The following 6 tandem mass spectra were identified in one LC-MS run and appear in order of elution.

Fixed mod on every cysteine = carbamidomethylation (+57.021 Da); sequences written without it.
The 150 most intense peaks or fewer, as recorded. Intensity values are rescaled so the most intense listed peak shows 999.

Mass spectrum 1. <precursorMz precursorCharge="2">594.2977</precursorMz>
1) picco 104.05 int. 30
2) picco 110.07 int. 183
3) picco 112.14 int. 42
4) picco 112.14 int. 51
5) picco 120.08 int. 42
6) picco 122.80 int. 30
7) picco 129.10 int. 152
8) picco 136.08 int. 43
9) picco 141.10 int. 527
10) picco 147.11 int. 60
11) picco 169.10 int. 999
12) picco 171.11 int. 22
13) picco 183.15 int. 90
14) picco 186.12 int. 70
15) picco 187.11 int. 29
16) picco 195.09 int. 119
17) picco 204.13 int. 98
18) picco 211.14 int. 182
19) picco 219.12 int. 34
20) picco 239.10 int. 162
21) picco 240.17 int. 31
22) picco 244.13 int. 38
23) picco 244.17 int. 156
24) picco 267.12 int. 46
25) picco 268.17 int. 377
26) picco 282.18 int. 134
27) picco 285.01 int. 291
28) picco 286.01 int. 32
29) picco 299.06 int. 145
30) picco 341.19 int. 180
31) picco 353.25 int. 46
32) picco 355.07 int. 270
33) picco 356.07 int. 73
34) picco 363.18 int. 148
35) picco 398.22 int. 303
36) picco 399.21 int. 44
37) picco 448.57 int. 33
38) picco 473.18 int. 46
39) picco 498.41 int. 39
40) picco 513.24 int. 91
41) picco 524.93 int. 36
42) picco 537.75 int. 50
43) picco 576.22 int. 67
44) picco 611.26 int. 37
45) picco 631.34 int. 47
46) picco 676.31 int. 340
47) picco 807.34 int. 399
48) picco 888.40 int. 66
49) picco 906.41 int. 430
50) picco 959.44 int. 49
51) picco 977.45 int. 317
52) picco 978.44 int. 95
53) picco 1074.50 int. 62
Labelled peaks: y1 = 147.11, y2 = 204.13, y3 = 341.19, y4 = 398.22, y5 = 513.24, y6 = 676.31, y7 = 807.34, y8 = 906.41, y9 = 977.45, y10 = 1074.50, y10^2 = 537.75, b2 = 211.14, b3 = 282.18, y1-H2O = 129.10, y2-H2O = 186.12, y2-NH3 = 187.11, y8-H2O = 888.40, y9-H2O = 959.44, a2 = 183.15, int PA-CO = 141.10, int PA = 169.10, int AV = 171.11, int GH = 195.09, int PAV = 268.17, int PAVM = 399.21, int YDGH = 473.18, imm M = 104.05, imm H = 110.07, imm Y = 136.08
Candidate: IPAVMYDGHGK
Confidence: 99%

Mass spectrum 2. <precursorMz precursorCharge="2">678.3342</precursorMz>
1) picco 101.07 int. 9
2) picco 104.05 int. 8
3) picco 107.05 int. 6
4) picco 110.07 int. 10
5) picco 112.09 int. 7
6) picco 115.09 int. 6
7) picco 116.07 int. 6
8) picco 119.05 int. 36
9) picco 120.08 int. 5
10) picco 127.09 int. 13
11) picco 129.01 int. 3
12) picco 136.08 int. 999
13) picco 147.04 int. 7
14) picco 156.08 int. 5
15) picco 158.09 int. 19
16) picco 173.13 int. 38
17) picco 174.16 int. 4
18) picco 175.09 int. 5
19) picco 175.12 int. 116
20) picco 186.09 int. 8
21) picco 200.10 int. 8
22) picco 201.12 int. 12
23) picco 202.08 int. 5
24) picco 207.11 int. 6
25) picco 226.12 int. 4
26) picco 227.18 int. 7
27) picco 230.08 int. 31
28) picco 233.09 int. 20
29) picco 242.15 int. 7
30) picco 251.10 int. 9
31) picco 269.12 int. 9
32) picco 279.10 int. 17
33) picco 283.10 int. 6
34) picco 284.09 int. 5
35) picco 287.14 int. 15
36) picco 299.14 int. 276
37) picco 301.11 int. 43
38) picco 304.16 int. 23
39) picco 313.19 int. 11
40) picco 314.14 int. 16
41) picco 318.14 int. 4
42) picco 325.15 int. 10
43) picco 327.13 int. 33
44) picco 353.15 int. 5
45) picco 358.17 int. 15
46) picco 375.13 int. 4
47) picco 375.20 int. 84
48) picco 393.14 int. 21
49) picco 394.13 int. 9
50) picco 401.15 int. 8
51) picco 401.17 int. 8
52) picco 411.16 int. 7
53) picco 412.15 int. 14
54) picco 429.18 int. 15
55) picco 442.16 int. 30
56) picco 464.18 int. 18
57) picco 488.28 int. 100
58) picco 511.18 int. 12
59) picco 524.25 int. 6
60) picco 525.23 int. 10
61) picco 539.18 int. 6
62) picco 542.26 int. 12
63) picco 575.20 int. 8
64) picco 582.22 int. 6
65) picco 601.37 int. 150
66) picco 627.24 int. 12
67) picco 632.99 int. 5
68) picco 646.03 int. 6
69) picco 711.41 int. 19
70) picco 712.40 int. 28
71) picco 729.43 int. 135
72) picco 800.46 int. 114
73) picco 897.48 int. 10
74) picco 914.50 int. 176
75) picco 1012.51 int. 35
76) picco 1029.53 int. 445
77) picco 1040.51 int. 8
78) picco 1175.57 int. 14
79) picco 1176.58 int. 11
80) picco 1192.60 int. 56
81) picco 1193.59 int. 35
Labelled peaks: y1 = 175.12, y2 = 304.16, y3 = 375.20, y4 = 488.28, y5 = 601.37, y6 = 729.43, y7 = 800.46, y8 = 914.50, y9 = 1029.53, y10 = 1192.60, b2 = 327.13, b3 = 442.16, b5 = 627.24, y1-NH3 = 158.09, y2-NH3 = 287.14, y3-NH3 = 358.17, y6-H2O = 711.41, y6-NH3 = 712.40, y8-NH3 = 897.48, y9-NH3 = 1012.51, y10-NH3 = 1175.57, b4-NH3 = 539.18, a2 = 299.14, int NA = 186.09, int AQ = 200.10, int DN-CO = 202.08, int LL = 227.18, int DN = 230.08, int QL = 242.15, int YD-CO = 251.10, int YD = 279.10, int DNA = 301.11, int AQL = 313.19, int NAQ = 314.14, int YDN = 393.14, int DNAQ = 429.18, int YDNA = 464.18, imm Q = 101.07, imm R-NH3 = 112.09, imm Y = 136.08
Candidate: YYDNAQLLAER
Confidence: 99%

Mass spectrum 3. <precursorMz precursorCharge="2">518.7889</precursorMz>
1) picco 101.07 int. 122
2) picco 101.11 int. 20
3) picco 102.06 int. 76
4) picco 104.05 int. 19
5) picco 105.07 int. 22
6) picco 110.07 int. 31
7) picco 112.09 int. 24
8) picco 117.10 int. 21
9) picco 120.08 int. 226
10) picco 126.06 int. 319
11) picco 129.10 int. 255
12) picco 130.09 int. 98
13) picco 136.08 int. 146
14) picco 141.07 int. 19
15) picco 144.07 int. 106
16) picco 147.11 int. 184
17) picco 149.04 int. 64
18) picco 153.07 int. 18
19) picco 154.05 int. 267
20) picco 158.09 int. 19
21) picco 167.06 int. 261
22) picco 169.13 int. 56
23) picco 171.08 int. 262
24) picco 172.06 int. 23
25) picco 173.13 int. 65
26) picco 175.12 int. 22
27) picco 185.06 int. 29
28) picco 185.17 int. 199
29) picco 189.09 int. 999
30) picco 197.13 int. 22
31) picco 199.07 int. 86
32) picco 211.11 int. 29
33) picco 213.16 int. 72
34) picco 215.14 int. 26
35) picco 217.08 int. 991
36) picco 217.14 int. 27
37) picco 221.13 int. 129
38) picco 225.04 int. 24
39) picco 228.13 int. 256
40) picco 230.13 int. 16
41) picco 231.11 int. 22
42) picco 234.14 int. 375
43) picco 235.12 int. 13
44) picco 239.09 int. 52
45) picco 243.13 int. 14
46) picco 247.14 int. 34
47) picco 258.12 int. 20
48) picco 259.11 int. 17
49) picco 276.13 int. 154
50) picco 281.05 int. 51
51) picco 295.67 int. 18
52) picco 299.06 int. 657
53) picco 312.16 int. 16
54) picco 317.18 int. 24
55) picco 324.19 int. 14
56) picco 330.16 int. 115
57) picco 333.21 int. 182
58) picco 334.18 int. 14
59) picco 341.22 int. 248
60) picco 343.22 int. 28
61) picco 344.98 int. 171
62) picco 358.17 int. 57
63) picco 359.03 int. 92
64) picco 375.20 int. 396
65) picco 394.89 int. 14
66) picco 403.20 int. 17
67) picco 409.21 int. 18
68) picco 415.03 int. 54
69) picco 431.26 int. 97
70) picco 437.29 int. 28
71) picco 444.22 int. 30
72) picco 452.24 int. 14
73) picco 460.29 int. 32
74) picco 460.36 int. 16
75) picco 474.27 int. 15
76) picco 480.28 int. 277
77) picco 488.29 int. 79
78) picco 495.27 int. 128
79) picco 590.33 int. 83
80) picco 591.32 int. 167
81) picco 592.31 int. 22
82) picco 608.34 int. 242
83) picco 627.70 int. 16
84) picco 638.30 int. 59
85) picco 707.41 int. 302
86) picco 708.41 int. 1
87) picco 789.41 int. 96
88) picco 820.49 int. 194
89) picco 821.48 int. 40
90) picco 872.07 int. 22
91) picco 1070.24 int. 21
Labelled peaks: y1 = 147.11, y2 = 234.14, y3 = 333.21, y4 = 480.28, y5 = 608.34, y6 = 707.41, y7 = 820.49, b2 = 217.08, b3 = 330.16, y1-H2O = 129.10, y1-NH3 = 130.09, y5-H2O = 590.33, y5-NH3 = 591.32, y5-H2O^2 = 295.67, b2-H2O = 199.07, b3-H2O = 312.16, a2 = 189.09, int LV-CO = 185.17, int LV = 213.16, int EL-CO = 215.14, int VQ = 228.13, int EL = 243.13, int FV = 247.14, int QF = 276.13, int FVS = 334.18, int LVQ = 341.22, int VQF = 375.20, int VQFV = 474.27, int LVQF = 488.29, imm K = 101.11, imm E = 102.06, imm F = 120.08, y6 isotope = 708.41
Candidate: SELVQFVSK
Confidence: 99%

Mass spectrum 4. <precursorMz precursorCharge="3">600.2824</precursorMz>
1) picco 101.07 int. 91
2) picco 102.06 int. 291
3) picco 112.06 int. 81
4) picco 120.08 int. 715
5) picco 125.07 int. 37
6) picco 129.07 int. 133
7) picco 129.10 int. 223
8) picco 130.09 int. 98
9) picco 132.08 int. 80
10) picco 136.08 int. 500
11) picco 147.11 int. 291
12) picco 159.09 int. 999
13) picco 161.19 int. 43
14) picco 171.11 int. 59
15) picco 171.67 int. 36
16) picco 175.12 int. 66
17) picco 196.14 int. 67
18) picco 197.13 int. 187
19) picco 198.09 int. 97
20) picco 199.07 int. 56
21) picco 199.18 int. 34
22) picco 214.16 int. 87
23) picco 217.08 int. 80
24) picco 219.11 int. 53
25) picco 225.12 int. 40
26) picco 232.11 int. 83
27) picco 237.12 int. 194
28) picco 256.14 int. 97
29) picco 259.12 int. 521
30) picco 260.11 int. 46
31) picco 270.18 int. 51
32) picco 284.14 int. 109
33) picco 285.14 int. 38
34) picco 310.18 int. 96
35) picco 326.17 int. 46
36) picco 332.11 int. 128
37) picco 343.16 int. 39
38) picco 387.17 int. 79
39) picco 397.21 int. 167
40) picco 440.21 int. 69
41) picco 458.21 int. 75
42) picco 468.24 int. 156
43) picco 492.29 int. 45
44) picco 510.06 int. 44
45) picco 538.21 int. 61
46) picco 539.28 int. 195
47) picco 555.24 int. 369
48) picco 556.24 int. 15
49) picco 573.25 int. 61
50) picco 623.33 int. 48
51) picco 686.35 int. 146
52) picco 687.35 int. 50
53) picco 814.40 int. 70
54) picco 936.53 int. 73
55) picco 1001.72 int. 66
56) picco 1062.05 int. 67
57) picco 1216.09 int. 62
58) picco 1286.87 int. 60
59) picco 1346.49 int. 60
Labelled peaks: y1 = 147.11, y2 = 310.18, y3 = 397.21, y4 = 468.24, y5 = 539.28, y6 = 686.35, y7 = 814.40, b5 = 573.25, y1-H2O = 129.10, y1-NH3 = 130.09, b2-NH3 = 225.12, b3-NH3 = 326.17, b4-H2O = 440.21, b5-H2O = 555.24, a1 = 101.07, a2 = 214.16, int TD-H2O = 199.07, int TD = 217.08, int FA = 219.11, int PW-CO = 256.14, int PW = 284.14, int TDD = 332.11, imm E = 102.06, imm F = 120.08, imm Y = 136.08, imm W = 159.09, int PW isotope = 285.14, y6 isotope = 687.35
Candidate: QLTDDPWEQFAASYK
Confidence: 99%

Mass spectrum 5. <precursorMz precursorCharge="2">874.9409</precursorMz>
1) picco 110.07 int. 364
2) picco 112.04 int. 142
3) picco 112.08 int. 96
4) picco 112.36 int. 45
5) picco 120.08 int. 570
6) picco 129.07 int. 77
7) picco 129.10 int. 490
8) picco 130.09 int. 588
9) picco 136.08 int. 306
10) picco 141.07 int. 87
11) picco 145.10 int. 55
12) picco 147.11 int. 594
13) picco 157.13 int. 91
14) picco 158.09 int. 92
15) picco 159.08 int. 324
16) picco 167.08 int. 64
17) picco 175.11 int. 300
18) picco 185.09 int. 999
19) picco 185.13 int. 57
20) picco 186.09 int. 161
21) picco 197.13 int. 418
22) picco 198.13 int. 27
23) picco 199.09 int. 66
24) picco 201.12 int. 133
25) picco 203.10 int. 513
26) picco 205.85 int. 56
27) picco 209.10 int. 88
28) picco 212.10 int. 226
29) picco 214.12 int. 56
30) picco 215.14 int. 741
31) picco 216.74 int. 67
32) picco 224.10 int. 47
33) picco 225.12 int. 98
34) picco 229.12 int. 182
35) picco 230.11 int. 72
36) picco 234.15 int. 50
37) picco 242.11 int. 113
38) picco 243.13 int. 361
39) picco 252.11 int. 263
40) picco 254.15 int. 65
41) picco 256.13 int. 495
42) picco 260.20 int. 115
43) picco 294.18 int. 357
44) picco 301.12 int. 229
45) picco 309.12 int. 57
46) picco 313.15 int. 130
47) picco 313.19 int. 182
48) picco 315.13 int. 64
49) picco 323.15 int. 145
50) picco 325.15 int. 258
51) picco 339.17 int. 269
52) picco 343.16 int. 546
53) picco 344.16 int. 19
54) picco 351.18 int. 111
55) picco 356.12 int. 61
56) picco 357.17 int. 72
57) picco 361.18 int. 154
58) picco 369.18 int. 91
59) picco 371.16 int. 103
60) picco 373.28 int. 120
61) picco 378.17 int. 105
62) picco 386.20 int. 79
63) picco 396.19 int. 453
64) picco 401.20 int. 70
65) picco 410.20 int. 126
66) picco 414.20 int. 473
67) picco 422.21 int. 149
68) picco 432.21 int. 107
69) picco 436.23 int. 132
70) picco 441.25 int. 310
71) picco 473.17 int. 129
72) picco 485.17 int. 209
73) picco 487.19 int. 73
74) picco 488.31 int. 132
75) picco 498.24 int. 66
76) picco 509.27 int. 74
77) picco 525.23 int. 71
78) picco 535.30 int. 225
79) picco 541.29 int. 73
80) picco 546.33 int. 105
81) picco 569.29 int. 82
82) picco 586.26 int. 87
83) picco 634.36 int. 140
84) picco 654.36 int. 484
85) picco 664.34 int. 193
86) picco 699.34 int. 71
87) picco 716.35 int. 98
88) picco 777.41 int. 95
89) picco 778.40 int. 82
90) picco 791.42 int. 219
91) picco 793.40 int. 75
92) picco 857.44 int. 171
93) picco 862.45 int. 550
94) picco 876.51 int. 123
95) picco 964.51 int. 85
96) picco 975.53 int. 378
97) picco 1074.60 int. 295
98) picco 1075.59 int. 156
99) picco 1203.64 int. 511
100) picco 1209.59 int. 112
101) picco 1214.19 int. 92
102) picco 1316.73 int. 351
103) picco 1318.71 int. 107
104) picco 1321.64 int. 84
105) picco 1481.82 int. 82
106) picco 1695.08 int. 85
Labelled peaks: y1 = 147.11, y2 = 260.20, y3 = 373.28, y4 = 488.31, y8 = 964.51, b2 = 243.13, b3 = 357.17, y1-H2O = 129.10, y1-NH3 = 130.09, b2-H2O = 225.12, b3-H2O = 339.17, b4-H2O = 410.20, b5-H2O = 525.23, a2 = 215.14, imm F = 120.08
Candidate: EINADLETNFNDLLK
Confidence: 99%
Probable second peptide in the scan: TTASAIEVLAHNVFFK (2+), giving b2 = 203.10, y2 = 294.18, b5 = 432.21, y3 = 441.25, y5 = 654.36, y6 = 791.42, y7 = 862.45, y8 = 975.53, y11 = 1316.73

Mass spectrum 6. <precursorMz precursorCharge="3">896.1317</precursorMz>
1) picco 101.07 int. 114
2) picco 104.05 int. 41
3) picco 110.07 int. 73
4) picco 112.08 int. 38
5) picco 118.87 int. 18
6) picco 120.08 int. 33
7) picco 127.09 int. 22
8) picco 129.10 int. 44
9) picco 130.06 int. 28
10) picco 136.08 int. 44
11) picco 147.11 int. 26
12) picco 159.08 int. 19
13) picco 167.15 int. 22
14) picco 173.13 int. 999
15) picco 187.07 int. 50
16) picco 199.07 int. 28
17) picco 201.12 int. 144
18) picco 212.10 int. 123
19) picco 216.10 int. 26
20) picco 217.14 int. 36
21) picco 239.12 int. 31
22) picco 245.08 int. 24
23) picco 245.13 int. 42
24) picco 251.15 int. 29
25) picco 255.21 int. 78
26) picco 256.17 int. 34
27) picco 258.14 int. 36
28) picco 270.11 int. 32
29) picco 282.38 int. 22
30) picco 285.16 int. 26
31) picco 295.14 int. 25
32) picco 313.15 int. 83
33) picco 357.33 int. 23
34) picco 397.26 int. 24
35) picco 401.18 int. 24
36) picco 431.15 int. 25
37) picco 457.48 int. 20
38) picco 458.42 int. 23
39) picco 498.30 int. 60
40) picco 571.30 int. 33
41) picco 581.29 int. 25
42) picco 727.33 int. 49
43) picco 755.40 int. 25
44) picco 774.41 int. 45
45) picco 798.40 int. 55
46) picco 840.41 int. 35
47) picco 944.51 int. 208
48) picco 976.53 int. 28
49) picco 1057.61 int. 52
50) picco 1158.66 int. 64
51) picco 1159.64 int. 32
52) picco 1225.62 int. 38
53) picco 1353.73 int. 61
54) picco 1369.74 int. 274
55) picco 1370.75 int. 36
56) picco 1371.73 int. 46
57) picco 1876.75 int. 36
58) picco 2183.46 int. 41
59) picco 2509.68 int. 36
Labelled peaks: y1 = 147.11, y3 = 397.26, y4 = 498.30, y6 = 774.41, y8 = 944.51, y9 = 1057.61, y10 = 1158.66, y12 = 1369.74, b2 = 201.12, b3 = 258.14, y1-H2O = 129.10, b8-H2O = 727.33, b9-H2O = 840.41, a2 = 173.13, int GE-CO = 159.08, int GE = 187.07, int NP = 212.10, int TN = 216.10, int LM-CO = 217.14, int TH = 239.12, int ED = 245.08, int LM = 245.13, int HI = 251.15, int AAL = 256.17, int TNP-H2O = 295.14, int TNP = 313.15, imm M = 104.05, imm H = 110.07, imm F = 120.08, y12 isotope = 1370.75
Candidate: TVGEDTAALMLTNPNTLGLFETHIK
Confidence: 90%

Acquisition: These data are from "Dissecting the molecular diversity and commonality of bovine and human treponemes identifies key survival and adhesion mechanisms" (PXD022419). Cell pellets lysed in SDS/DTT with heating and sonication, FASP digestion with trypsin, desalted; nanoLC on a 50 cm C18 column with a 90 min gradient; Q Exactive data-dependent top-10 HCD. Sample details: organism: Treponema pedis; material: cell pellet. The peptides result from digestion with trypsin. Instrument = Q Exactive.